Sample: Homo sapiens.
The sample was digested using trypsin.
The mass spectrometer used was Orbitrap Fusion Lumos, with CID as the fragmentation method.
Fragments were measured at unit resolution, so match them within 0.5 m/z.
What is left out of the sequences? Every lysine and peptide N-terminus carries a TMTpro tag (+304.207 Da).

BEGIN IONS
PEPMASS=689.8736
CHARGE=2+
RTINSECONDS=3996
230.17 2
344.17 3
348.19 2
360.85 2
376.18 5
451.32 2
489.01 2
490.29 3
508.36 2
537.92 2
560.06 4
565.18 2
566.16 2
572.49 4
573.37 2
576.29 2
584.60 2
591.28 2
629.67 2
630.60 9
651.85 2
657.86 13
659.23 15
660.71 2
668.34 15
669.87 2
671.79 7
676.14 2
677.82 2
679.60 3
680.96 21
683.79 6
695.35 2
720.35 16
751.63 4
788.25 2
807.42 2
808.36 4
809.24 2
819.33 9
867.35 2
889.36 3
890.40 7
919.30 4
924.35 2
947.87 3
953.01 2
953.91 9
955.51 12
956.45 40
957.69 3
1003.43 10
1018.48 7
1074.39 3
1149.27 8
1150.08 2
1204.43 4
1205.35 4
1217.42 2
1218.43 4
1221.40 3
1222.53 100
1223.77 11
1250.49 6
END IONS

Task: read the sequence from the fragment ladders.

Neutral mass 1377.733 Da (precursor m/z 689.8736, 2+).

Starting from water plus a proton (19.018), the y series reads from the C-terminus:
y ion 659.23: +640.21 = a gap, left open
y ion 788.25: +129.02 = E
y ion 889.36: +101.11 = T
y ion 1003.43: +114.07 = N
Last y ion to MH+: 375.31 = A with the terminal +304.21

b-ion ladder, read starting at the N-terminus, from a single proton (1.007):
b1 376.18: +375.17 = A with the terminal +304.21
b2 490.29: +114.11 = N
b3 591.28: +100.99 = T
b4 720.35: +129.07 = E
b5 819.33: +98.98 = V
b6 890.40: +71.07 = A
b7 1018.48: +128.08 = Q
b8 1204.43: +185.95 = W
(MH+ - H2O) less the final b ion: 156.30 = R

The matched sequence, ANTEVAQWR, has a theoretical mass of 1377.733 Da.

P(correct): 99%
What each peak is: 344.17 y2-NH3 | 348.19 a1 | 376.18 b1 | 490.29 b2 | 591.28 b3 | 659.23 y5 | 680.96 parent-H2O++ | 720.35 b4 | 788.25 y6 | 819.33 b5 | 889.36 y7 | 890.40 b6 | 1003.43 y8 | 1018.48 b7 | 1204.43 b8